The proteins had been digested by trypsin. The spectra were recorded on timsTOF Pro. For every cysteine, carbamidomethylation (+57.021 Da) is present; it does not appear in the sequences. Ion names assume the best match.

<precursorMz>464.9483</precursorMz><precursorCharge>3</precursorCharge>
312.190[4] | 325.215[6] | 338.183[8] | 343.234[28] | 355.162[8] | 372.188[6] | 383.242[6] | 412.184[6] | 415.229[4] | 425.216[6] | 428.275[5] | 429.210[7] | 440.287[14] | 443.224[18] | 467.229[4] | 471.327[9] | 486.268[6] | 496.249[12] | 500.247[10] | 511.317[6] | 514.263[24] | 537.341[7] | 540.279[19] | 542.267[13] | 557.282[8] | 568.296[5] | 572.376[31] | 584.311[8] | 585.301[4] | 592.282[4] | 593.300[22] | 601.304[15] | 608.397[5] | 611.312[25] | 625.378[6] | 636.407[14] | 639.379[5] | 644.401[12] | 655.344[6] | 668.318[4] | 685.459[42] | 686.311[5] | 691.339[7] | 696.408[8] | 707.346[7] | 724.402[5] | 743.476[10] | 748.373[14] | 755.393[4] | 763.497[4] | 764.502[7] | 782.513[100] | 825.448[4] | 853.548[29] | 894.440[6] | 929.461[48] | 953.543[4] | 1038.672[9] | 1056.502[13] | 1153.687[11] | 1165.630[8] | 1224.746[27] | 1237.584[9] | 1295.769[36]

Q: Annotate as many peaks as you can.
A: 343.234 y3+; 471.327 y4+; 572.376 y5+; 685.459 y6+; 782.513 y7+; 853.548 y8+; 1038.672 y10+; 1153.687 y11+; 1224.746 y12+; 1295.769 y13+; 355.162 b4+; 412.184 b5+; 540.279 b6+; 611.312 b7+; 764.502 y7-H2O+; 383.242 y7-NH3++; 511.317 y10-NH3++; 639.379 y13-H2O++; 593.300 b7-H2O+; 691.339 b8-NH3+; 312.190 internal PLT; 372.188 internal ADGK; 440.287 internal PLTK; 537.341 internal PLTKP; 636.407 internal PLTKPV

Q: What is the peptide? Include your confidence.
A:
#1 PAADGKAPLTKPVK (99%)